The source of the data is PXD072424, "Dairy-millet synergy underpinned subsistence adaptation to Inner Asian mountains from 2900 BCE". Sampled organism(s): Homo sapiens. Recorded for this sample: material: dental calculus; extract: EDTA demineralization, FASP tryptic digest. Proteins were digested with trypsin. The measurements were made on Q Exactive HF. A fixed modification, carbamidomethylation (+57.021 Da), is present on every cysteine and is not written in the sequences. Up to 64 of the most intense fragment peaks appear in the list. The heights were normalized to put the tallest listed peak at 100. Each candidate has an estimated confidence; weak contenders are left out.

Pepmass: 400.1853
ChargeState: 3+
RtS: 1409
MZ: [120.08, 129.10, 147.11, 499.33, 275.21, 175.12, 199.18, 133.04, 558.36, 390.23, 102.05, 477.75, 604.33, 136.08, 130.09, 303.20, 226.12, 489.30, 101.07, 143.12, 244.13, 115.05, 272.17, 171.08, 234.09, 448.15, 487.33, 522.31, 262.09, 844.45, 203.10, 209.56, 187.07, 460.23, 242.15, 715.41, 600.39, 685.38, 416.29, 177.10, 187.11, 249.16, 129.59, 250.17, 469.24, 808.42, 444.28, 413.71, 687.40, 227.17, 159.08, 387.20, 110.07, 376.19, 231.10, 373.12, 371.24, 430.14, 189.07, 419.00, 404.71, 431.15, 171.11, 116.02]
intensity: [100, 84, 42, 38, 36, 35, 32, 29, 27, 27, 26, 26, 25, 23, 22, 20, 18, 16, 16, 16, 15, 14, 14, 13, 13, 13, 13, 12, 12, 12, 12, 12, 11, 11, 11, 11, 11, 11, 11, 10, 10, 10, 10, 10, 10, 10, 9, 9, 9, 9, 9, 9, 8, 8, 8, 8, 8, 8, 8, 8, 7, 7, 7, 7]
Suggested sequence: CTEGFN[+0.9840]VDKK
Probability: 0.99
Close rivals: none in contention
Elemental formula: C50H79N13O19S
Calculated mass: 1197.5336 Da
Neutral mass: 1197.534 Da
Annotation: 102.05 imm. E, 120.08 imm. F, 129.10 y1-H2O, 129.59 y2-NH3++, 130.09 y1-NH3, 133.04 a1, 147.11 y1, 187.11 y3-NH3++, 234.09 a2, 262.09 b2, 275.21 y2, 373.12 b3-H2O, 390.23 y3, 404.71 y7++, 430.14 b4-H2O, 448.15 b4, 460.23 y8-H2O++, 489.30 y4, 604.33 y5, 808.42 y7